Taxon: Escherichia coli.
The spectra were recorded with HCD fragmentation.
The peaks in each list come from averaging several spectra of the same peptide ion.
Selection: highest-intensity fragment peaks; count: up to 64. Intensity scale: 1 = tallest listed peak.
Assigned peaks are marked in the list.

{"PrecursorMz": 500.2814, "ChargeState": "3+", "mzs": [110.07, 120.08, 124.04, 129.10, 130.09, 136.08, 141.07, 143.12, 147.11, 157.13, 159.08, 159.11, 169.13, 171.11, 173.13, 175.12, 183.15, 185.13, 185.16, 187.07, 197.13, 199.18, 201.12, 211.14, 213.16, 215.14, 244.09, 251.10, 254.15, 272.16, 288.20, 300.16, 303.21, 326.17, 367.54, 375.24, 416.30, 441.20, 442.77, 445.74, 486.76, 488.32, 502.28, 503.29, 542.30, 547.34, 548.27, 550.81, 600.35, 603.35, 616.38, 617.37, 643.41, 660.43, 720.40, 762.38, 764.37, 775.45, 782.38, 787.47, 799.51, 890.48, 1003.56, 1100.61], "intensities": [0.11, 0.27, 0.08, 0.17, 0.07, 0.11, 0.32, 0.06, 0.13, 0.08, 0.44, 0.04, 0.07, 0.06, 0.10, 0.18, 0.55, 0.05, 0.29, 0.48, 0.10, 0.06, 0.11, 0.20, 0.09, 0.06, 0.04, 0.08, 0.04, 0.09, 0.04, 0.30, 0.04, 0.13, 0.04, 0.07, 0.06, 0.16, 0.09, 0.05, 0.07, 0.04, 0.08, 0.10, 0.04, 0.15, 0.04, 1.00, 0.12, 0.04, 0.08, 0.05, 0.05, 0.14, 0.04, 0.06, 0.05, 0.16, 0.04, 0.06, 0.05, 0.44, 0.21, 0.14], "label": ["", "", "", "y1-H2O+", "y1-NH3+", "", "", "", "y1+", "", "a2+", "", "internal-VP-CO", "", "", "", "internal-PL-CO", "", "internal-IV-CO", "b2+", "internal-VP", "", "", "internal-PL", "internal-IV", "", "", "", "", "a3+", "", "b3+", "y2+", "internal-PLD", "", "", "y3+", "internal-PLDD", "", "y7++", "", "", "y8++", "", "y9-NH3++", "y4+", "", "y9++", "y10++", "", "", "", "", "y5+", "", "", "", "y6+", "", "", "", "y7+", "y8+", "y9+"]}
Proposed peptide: GEIVPLDDIMLRK
Posterior probability: 0.99
Chemical formula: C66H115N17O20S
Stretches of unproven order: G1-E2